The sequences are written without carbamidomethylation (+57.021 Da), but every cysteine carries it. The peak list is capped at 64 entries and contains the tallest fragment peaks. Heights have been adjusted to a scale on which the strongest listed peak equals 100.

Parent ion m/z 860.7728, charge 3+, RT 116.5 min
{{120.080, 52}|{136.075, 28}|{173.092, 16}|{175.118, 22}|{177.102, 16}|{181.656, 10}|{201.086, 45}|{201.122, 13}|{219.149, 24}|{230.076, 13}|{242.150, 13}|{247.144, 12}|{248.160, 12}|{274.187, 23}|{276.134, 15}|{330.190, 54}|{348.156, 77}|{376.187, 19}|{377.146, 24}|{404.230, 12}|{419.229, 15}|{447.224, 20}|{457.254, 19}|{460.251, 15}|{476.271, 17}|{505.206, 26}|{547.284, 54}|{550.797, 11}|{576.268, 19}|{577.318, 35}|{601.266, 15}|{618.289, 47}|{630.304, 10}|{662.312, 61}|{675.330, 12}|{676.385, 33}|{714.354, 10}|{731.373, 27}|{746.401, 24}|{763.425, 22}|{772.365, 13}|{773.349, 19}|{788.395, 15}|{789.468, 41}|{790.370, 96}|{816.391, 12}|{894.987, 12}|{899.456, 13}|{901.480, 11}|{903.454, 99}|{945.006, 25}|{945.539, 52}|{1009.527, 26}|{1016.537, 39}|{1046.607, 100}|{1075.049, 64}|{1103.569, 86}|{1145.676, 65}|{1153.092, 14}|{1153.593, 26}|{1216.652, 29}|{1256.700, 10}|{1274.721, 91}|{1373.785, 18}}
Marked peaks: 175.12 = y1, 945.01 = y18²⁺, 1009.53 = y19²⁺, 1075.05 = y20²⁺, 1153.09 = y22²⁺, 276.13 = b3, 177.10 = a2, 120.08 = imm(F), 1153.59 = y22²⁺ 13C
Interpretation: GFAGVMETFDNTRPIVAAMAVGIGR
Probability correct: 90%
Modified residues: none
Chemical formula: C113H182N32O33S2
Calculated monoisotopic mass: 2579.2988 Da
Error: -0.9 ppm
Share of listed intensity explained: 13%
Cleavages seen: 5 of 24
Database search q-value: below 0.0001
Taxon: Mycobacterium tuberculosis
Residues whose order the peaks leave open: G1-A3, G4-V5, T8-G24

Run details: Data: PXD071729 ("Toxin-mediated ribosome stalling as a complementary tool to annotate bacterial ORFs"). Organism(s): Mycobacterium tuberculosis H37Rv. The sample was digested using trypsin. Instrument: Orbitrap Eclipse.